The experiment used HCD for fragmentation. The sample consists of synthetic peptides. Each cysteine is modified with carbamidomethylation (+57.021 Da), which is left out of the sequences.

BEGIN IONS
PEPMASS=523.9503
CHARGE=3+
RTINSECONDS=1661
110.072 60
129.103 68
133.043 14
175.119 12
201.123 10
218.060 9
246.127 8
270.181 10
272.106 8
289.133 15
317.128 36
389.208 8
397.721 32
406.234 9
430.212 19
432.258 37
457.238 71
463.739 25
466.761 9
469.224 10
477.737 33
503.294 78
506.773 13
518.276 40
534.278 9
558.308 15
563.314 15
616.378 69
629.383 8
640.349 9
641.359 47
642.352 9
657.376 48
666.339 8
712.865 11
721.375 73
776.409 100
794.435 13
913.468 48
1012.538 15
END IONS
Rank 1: KCGVLVHCLAGISR
Confidence: almost certain
Modified residues: only the fixed ones
Elemental formula: C66H116N22O18S2
Backbone bonds with an ion: 10 of 13
Measured neutral mass: 1568.829 Da
Order not fixed by the main ion series: G3-V4, G11-S13
Interpreted peaks: immonium H (110.07) | immonium C(cam) (133.04) | y1 (175.12) | IS internal (201.12) | CG internal (218.06) | GVL internal (270.18) | b2-NH3 (272.11) | b2 (289.13) | CGV internal (317.13) | b7-NH3++ (389.21) | b7++ (397.72) | CGVL internal (430.21) | y4 (432.26) | y8++ (457.24) | b8-NH3++ (469.22) | b8++ (477.74) | y5 (503.29) | y9++ (506.77) | precursor-NH3+++ (518.28) | b9++ (534.28) | b5 (558.31) | y10++ (563.31) | y6 (616.38) | a6 (629.38) | b6-NH3 (640.35) | y12++ (641.36) | b6 (657.38) | y13-NH3++ (712.87) | y13++ (721.38) | y7 (776.41) | b7 (794.44) | y8 (913.47) | y9 (1012.54)